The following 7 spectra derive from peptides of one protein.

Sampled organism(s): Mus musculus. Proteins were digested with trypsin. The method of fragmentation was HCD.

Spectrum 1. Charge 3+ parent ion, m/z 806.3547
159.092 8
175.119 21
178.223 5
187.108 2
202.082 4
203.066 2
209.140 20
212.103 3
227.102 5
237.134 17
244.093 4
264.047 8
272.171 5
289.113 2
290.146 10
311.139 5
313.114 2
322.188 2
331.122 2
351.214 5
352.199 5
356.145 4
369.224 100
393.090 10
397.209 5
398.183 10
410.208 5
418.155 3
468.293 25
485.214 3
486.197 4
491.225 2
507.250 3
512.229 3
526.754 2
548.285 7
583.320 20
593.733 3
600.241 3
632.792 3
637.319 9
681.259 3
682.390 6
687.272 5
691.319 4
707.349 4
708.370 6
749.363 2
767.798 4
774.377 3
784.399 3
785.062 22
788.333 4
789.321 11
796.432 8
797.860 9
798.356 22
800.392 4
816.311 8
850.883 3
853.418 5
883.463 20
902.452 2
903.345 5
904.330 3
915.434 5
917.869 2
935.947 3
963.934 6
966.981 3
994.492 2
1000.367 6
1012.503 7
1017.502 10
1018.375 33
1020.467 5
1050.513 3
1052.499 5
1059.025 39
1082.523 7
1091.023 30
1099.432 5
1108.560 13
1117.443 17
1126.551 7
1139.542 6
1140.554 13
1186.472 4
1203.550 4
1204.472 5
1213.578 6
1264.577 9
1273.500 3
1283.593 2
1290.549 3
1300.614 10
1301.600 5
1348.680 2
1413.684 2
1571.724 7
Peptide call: NPWSDSESDVSSNESNVDVPPR, very likely, 95%
Labelled peaks: [(159.092, "imm W"), (175.119, "y1"), (187.108, "int. VS"), (202.082, "int. SN"), (203.066, "int. SD"), (212.103, "b2"), (244.093, "int. NE"), (272.171, "y2"), (289.113, "int. SSN"), (313.114, "int. SNE-H2O"), (331.122, "int. SNE"), (351.214, "y3-H2O"), (352.199, "y3-NH3"), (369.224, "y3"), (398.183, "b3"), (418.155, "int. SSNE"), (468.293, "y4"), (485.214, "b4"), (486.197, "int. PWSD"), (583.320, "y5"), (600.241, "b5"), (682.390, "y6"), (687.272, "b6"), (796.432, "y7"), (816.311, "b7"), (883.463, "y8"), (903.345, "b8"), (994.492, "y9-H2O"), (1000.367, "b9-H2O"), (1012.503, "y9"), (1018.375, "b9"), (1099.432, "b10-H2O"), (1117.443, "b10"), (1126.551, "y10"), (1186.472, "b11-H2O"), (1204.472, "b11"), (1213.578, "y11"), (1273.500, "b12-H2O"), (1283.593, "y12-NH3"), (1300.614, "y12")]

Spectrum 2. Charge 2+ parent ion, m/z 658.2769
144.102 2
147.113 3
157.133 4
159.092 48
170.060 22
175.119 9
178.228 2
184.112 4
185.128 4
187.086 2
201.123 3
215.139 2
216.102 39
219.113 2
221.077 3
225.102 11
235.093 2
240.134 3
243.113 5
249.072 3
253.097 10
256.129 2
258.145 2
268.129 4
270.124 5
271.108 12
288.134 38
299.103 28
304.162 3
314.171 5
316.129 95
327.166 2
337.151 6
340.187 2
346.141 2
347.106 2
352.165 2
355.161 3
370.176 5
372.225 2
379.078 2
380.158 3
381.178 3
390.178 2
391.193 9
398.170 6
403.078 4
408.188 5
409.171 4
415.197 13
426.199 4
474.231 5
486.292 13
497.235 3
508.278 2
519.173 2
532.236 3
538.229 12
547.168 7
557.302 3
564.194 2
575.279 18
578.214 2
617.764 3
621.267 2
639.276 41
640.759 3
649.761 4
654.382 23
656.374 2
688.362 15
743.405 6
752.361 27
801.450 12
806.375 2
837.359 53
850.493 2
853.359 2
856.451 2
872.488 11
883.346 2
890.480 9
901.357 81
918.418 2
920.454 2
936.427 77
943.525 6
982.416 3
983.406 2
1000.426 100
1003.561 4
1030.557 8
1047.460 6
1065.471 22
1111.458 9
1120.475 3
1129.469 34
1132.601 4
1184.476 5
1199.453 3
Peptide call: WEVC(+45.99)LTM(+15.99)SER, near certain, 99%
Labelled peaks: [(159.092, "imm W"), (175.119, "y1"), (215.139, "int. LT"), (221.077, "int. VC(+45.99)-CO"), (249.072, "int. VC(+45.99)"), (288.134, "a2"), (304.162, "y2"), (316.129, "b2"), (391.193, "y3"), (415.197, "b3"), (474.231, "y4-CH4SO"), (538.229, "y4"), (564.194, "b4"), (575.279, "y5-CH4SO"), (621.267, "y5-H2O"), (639.276, "y5"), (649.761, "prec-NH3++"), (688.362, "y6-CH4SO"), (752.361, "y6"), (837.359, "y7-CH4SO"), (883.346, "y7-H2O"), (901.357, "y7"), (936.427, "y8-CH4SO"), (982.416, "y8-H2O"), (983.406, "y8-NH3"), (1000.426, "y8"), (1065.471, "y9-CH4SO"), (1111.458, "y9-H2O"), (1129.469, "y9")]

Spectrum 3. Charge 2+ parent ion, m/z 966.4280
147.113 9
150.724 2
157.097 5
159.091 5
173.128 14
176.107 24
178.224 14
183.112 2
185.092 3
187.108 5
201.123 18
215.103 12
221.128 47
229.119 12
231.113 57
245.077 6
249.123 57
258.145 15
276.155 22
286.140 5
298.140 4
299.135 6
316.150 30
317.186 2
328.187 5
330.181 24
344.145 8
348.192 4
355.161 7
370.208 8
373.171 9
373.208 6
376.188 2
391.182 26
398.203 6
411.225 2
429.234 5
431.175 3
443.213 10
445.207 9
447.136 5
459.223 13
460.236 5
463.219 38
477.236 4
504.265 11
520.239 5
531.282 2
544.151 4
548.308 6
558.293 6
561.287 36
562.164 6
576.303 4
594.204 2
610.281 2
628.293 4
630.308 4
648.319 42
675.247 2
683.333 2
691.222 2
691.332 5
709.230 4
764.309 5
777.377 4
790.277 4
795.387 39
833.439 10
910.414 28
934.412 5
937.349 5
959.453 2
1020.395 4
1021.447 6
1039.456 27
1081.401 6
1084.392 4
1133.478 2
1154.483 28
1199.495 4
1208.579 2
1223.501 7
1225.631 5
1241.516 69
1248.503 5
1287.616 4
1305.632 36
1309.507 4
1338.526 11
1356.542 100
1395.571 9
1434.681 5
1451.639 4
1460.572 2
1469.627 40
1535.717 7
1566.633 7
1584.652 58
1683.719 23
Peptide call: FTVDLDSDEDFSGLDEK, near certain, 99%
Labelled peaks: [(147.113, "y1"), (173.128, "int. TV-CO"), (183.112, "int. TV-H2O"), (187.108, "int. VD-CO"), (201.123, "int. TV"), (215.103, "int. VD"), (221.128, "a2"), (229.119, "int. DL"), (231.113, "b2-H2O"), (245.077, "int. DE"), (249.123, "b2"), (258.145, "y2-H2O"), (276.155, "y2"), (286.140, "int. GLD"), (298.140, "int. TVD-H2O"), (316.150, "int. TVD"), (328.187, "int. VDL"), (330.181, "b3-H2O"), (344.145, "int. DLD"), (348.192, "b3"), (373.171, "y3-H2O"), (391.182, "y3"), (429.234, "int. TVDL"), (431.175, "int. DLDS"), (443.213, "int. VDLD"), (445.207, "b4-H2O"), (447.136, "int. DSDE"), (463.219, "b4"), (504.265, "y4"), (548.308, "a5"), (558.293, "b5-H2O"), (561.287, "y5"), (576.303, "b5"), (630.308, "y6-H2O"), (648.319, "y6"), (691.332, "b6"), (777.377, "y7-H2O"), (795.387, "y7"), (910.414, "y8"), (1021.447, "y9-H2O"), (1039.456, "y9"), (1154.483, "y10"), (1223.501, "y11-H2O"), (1241.516, "y11"), (1338.526, "y12-H2O"), (1356.542, "y12"), (1469.627, "y13"), (1566.633, "y14-H2O"), (1584.652, "y14"), (1683.719, "y15")]

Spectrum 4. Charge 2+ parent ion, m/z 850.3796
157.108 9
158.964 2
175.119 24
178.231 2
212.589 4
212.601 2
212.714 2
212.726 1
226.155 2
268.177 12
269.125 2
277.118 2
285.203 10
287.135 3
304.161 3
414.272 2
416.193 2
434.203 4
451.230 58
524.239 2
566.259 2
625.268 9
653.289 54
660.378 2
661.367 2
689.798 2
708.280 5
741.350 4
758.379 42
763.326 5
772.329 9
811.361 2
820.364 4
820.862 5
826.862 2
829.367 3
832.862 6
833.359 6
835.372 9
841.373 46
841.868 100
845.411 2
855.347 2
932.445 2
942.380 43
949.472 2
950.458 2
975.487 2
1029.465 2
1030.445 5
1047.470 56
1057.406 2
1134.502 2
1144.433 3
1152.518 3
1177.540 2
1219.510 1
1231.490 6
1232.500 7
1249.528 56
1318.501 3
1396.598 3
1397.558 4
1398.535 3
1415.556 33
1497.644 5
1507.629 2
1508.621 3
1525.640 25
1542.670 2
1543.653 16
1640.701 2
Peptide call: RKPSSSDSSDSDFER, near certain, 99%
Labelled peaks: [(157.108, "y1-H2O"), (175.119, "y1"), (226.155, "int. KP"), (268.177, "b2-NH3"), (277.118, "int. FE"), (285.203, "b2"), (287.135, "y2-NH3"), (304.161, "y2"), (434.203, "y3-NH3"), (451.230, "y3"), (524.239, "b10++"), (566.259, "y4"), (625.268, "b12++"), (653.289, "y5"), (689.798, "b13-H2O++"), (708.280, "y13++"), (741.350, "b7-NH3"), (758.379, "b7"), (763.326, "b14++"), (772.329, "y14++"), (841.373, "prec-H2O++"), (841.868, "prec-NH3++"), (845.411, "b8"), (855.347, "y7"), (932.445, "b9"), (942.380, "y8"), (1029.465, "b10-H2O"), (1030.445, "b10-NH3"), (1047.470, "b10"), (1057.406, "y9"), (1134.502, "b11"), (1144.433, "y10"), (1232.500, "b12-NH3"), (1249.528, "b12"), (1318.501, "y12"), (1396.598, "b13"), (1398.535, "y13-NH3"), (1415.556, "y13"), (1497.644, "a14"), (1507.629, "b14-H2O"), (1508.621, "b14-NH3"), (1525.640, "b14"), (1543.653, "y14")]

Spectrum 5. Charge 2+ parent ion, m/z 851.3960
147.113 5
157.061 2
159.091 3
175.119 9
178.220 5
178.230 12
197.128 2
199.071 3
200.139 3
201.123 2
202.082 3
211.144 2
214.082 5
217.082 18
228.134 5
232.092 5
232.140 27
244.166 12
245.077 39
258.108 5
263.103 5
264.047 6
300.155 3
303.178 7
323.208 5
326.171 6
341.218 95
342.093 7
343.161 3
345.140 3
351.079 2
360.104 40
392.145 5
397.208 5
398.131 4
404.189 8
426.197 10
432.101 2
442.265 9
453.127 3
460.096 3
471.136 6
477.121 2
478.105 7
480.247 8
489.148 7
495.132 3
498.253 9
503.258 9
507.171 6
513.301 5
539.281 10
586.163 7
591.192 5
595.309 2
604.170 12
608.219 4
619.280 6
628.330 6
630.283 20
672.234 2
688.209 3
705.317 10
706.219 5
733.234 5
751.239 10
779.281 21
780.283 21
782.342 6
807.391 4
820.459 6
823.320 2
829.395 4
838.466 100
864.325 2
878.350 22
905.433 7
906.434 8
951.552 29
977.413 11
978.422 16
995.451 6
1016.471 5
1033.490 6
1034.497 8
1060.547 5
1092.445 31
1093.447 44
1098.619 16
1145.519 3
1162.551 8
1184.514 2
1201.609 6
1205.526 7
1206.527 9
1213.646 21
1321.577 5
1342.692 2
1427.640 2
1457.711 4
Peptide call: DEDEDFLPLDATPPK, near certain, 99%
Labelled peaks: [(147.113, "y1"), (211.144, "int. LP"), (217.082, "a2"), (244.166, "y2"), (245.077, "b2"), (263.103, "int. DF"), (300.155, "int. LDA"), (323.208, "y3-H2O"), (326.171, "int. PLD"), (341.218, "y3"), (342.093, "b3-H2O"), (360.104, "b3"), (392.145, "int. EDF"), (397.208, "int. PLDA"), (442.265, "y4"), (471.136, "b4-H2O"), (489.148, "b4"), (498.253, "int. PLDAT"), (507.171, "int. DEDF"), (513.301, "y5"), (586.163, "b5-H2O"), (595.309, "int. PLDATP"), (604.170, "b5"), (628.330, "y6"), (733.234, "b6-H2O"), (751.239, "b6"), (820.459, "y8-H2O"), (838.466, "y8"), (864.325, "b7"), (951.552, "y9"), (1098.619, "y10"), (1213.646, "y11"), (1342.692, "y12"), (1457.711, "y13")]

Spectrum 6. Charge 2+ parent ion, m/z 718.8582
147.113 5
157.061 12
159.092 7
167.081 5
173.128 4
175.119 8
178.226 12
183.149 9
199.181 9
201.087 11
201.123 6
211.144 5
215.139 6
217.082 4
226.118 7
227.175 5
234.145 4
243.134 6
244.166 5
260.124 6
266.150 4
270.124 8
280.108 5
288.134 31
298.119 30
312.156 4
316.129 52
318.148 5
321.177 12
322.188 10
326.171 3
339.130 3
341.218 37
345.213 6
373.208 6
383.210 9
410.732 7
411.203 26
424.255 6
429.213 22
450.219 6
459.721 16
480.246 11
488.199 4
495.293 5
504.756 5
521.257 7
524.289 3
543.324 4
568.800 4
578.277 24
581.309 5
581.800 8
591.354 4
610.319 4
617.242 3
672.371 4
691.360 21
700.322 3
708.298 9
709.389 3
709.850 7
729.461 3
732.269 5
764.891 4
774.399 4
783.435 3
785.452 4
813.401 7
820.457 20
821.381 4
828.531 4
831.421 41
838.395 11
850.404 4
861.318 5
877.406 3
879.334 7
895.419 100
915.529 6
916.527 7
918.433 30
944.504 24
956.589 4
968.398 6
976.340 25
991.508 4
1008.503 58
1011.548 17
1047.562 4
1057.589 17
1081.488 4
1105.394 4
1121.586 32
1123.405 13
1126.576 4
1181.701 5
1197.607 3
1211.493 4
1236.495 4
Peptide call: EWLLGM(+15.99)LGAESSK, near certain, 99%
Labelled peaks: [(147.113, "y1"), (159.092, "imm W"), (199.181, "int. LL-CO"), (201.087, "int. AE"), (217.082, "int. ES"), (227.175, "int. LL"), (234.145, "y2"), (288.134, "a2"), (298.119, "b2-H2O"), (316.129, "b2"), (318.148, "int. LGM(+15.99)"), (321.177, "y3"), (411.203, "b3-H2O"), (429.213, "b3"), (450.219, "y4"), (504.756, "y10++"), (521.257, "y5"), (524.289, "b4-H2O"), (578.277, "y6"), (581.309, "b5-H2O"), (691.360, "y7"), (709.850, "prec-H2O++"), (774.399, "y8-CH4SO"), (831.421, "y9-CH4SO"), (838.395, "y8"), (877.406, "y9-H2O"), (895.419, "y9"), (944.504, "y10-CH4SO"), (1008.503, "y10"), (1057.589, "y11-CH4SO"), (1121.586, "y11")]

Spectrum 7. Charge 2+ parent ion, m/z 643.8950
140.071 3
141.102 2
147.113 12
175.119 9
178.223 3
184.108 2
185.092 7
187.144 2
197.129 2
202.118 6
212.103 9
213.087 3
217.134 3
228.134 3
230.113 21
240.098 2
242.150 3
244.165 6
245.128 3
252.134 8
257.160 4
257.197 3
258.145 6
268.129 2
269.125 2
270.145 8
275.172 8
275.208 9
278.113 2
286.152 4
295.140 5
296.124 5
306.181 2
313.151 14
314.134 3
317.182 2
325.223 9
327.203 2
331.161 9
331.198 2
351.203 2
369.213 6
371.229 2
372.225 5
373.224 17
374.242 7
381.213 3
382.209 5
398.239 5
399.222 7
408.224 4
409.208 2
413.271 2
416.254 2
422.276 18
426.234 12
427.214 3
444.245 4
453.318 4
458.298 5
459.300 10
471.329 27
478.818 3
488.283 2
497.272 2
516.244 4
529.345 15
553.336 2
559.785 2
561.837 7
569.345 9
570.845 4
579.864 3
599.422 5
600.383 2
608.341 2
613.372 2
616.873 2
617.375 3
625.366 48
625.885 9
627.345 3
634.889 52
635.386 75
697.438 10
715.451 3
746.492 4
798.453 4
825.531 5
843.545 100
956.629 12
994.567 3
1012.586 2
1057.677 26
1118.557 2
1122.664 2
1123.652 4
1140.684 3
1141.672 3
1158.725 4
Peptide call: QTTLPFKPVKK, near certain, 99%
Labelled peaks: [(147.113, "y1"), (197.129, "int. PV"), (202.118, "a2"), (212.103, "b2-H2O"), (213.087, "b2-NH3"), (217.134, "int. PF-CO"), (230.113, "b2"), (245.128, "int. PF"), (257.197, "y2-H2O"), (275.208, "y2"), (313.151, "b3-H2O"), (314.134, "b3-NH3"), (325.223, "int. KPV"), (331.161, "b3"), (373.224, "int. PFK"), (416.254, "a4"), (422.276, "y7++"), (426.234, "b4-H2O"), (427.214, "b4-NH3"), (444.245, "b4"), (453.318, "y4-H2O"), (471.329, "y4"), (478.818, "y8++"), (529.345, "y9++"), (561.837, "b10-H2O++"), (569.345, "int. PFKPV"), (570.845, "b10++"), (579.864, "y10++"), (599.422, "y5"), (634.889, "prec-H2O++"), (635.386, "prec-NH3++"), (697.438, "int. PFKPVK"), (746.492, "y6"), (798.453, "b7-H2O"), (843.545, "y7"), (956.629, "y8"), (994.567, "b9-H2O"), (1012.586, "b9"), (1057.677, "y9"), (1122.664, "b10-H2O"), (1123.652, "b10-NH3"), (1140.684, "b10"), (1158.725, "y10")]

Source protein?
DNA topoisomerase 2-alpha (Top2a, Q01320).